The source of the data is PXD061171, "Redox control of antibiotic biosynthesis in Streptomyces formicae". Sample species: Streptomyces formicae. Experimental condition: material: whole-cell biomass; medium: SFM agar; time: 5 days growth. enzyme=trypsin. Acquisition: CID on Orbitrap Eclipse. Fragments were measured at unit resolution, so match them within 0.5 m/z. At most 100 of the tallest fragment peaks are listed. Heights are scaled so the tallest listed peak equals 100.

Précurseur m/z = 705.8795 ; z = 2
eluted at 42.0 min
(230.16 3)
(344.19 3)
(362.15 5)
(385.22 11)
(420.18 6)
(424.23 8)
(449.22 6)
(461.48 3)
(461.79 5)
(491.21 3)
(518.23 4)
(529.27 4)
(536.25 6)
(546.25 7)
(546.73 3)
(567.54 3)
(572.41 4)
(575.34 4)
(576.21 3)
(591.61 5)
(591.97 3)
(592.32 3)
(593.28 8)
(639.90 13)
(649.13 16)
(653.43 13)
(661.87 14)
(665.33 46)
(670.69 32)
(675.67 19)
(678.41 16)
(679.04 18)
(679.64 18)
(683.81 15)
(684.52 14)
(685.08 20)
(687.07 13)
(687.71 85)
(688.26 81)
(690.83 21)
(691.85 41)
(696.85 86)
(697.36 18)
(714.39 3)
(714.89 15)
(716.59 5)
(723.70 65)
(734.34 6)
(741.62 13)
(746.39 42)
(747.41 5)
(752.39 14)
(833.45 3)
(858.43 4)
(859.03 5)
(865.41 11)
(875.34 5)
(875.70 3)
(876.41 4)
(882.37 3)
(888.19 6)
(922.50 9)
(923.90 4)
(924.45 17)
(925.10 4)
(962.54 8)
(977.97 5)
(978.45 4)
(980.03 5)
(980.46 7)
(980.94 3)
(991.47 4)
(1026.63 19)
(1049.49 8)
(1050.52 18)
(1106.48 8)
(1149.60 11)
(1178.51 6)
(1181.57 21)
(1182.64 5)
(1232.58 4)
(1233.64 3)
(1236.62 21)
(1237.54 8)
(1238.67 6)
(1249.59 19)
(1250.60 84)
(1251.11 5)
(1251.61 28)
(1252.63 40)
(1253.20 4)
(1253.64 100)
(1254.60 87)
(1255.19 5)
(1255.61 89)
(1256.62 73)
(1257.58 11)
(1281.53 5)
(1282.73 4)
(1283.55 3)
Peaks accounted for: 546.25 is y5, 746.39 is y7 +SL, 875.34 is y8 +E, 962.54 is y9 +S, 1049.49 is y10 +S, 362.15 is b1 +[TMTpro]-G, 449.22 is b2 +S, 536.25 is b3 +S, 665.33 is b4 +E, 752.39 is b5 +S, 865.41 is b6 +L, 922.50 is b7 +G, 1050.52 is b8 +Q, 1149.60 is b9 +V, 1236.62 is b10 +S, 344.19 is y3-NH3, 529.27 is y5-NH3, 858.43 is y8-NH3, 518.23 is b3-H2O, 734.34 is b5-H2O, 696.85 is precursor-H2O(2+), 747.41 is y7+i, 1237.54 is b10+i
Assignment: [TMTpro]-GSSESLGQVSR
Confidence: near certain
Runners-up: -
Chemical formula: C51[13C]7H100N16[15N]2O22
Theoretical neutral mass: 1409.7435 Da
Precursor mass error: +0.7 ppm
Matched intensity: 20%
Backbone bonds with an ion: 10 of 10
Precursor neutral mass: 1409.744 Da
Order taken from the database: none